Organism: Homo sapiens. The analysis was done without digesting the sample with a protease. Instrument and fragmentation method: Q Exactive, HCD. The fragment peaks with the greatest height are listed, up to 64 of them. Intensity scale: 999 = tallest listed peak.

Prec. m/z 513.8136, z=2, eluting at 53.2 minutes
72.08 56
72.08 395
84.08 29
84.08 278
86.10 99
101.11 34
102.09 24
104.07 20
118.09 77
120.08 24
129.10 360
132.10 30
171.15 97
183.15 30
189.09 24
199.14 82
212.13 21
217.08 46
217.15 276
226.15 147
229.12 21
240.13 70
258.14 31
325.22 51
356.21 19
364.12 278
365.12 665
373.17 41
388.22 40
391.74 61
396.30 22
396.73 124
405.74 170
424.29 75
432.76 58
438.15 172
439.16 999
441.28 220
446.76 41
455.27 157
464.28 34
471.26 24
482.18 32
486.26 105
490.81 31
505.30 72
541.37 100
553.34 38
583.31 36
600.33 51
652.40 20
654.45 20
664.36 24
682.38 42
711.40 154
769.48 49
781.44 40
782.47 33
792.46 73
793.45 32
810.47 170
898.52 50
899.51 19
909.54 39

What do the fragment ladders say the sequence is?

Given a precursor m/z of 513.8136 and a charge of 2+, the neutral mass equals 1025.613 Da.

For the y series, read from the C-terminus and start from water plus a proton (19.018):
y1 118.09: +99.07 = V
y2 217.15: +99.06 = V
y ion 541.37: +324.22 = residues left unassigned
y ion 769.48: +228.11 = a gap consistent with D + L/I, or E + V, or M + P
y ion 898.52: +129.04 = E
Last y ion to MH+: 128.10 = K

Series: b; read from: N-terminus; start: a proton (1.007):
b2 258.14: +257.13 = a gap consistent with A + W, or E + K, or R + T
b3 373.17: +115.03 = D
b4 486.26: +113.09 = L/I
b5 583.31: +97.05 = P
b6 711.40: +128.09 = K
b7 810.47: +99.07 = V
b8 909.54: +99.07 = V
Interval from the last b ion to the full peptide (MH+ less H2O): 99.07 = V

Spectrum assigned to KEDLPKVVV (calc. 1025.612 Da). Telling L from I takes more than these masses.

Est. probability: 99%
Annotation:
  72.08 imm V
  217.15 y2
  405.74 b7(2+)
  810.47 b7
  455.27 b8(2+)
  711.40 b6
  396.73 b7-H2O(2+)
  486.26 b4
  541.37 y5
  86.10 imm L/I
  199.14 y2-H2O
  118.09 y1
  424.29 int(PKVV)
  792.46 b7-H2O
  505.30 parent-NH3(2+)
  240.13 b2-H2O
  325.22 int(PKV)
  898.52 y8
  769.48 y7
  446.76 b8-NH3(2+)
  373.17 b3
  909.54 b8
  583.31 b5
  101.11 a1
  782.47 a7
  258.14 b2
  356.21 b6(2+)